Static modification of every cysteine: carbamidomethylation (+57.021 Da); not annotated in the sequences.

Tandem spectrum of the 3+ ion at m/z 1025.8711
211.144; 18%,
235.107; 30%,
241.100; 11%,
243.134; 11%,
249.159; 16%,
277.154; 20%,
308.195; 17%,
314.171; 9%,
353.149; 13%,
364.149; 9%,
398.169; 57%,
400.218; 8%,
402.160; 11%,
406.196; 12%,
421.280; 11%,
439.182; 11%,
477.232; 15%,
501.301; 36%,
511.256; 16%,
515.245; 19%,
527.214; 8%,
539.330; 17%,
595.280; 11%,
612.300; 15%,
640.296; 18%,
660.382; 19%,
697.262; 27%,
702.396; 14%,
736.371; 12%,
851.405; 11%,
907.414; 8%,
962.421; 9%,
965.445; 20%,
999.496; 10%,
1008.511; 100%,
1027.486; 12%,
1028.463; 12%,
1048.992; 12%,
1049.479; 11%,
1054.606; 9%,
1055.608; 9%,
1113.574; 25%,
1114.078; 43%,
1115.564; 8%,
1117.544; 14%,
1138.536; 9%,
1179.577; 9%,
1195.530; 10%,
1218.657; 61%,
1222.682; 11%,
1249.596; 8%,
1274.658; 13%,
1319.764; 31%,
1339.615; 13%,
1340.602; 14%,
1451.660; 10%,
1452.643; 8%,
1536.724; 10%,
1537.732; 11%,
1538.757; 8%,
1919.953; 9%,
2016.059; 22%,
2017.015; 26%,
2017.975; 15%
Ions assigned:
501.301  y4
1054.606  y9
1222.682  y11 +PA
1319.764  y12 +P
660.382  y12 2+
1008.511  y18 2+
1113.574  y20 2+ +PL
1218.657  y22 2+ +PL
235.107  b2 +AY
398.169  b3 +Y
511.256  b4 +L
640.296  b5 +E
999.496  y18-H2O 2+
1274.658  y23-NH3 2+
612.300  a5
308.195  internal PLP
406.196  internal YLE
421.280  internal PLPL
439.182  internal PPED
697.262  internal PPEDEE
1055.608  y9 13C
1114.078  y20 2+ 13C
Leading candidate: AYYLEPLPLPPEDEEPPAPTLLEPEKK
How sure: probable, 90%
Modifications: none
Precursor error: +5.7 ppm
Matched intensity: 53%
Backbone bonds with an ion: 10 of 26
Source protein: Mediator of RNA polymerase II transcription subunit 12 (MED12, Q93074)
Protein's organism: Homo sapiens
Residues whose order the peaks leave open: A1-Y2, P6-L7, P8-L9, P10-E15, P17-A18, P19-E23, P24-K27

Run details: Taxon: Homo sapiens. Conditions of this sample: strain: LoVo. Protease used: trypsin. Which fragmentation method? HCD.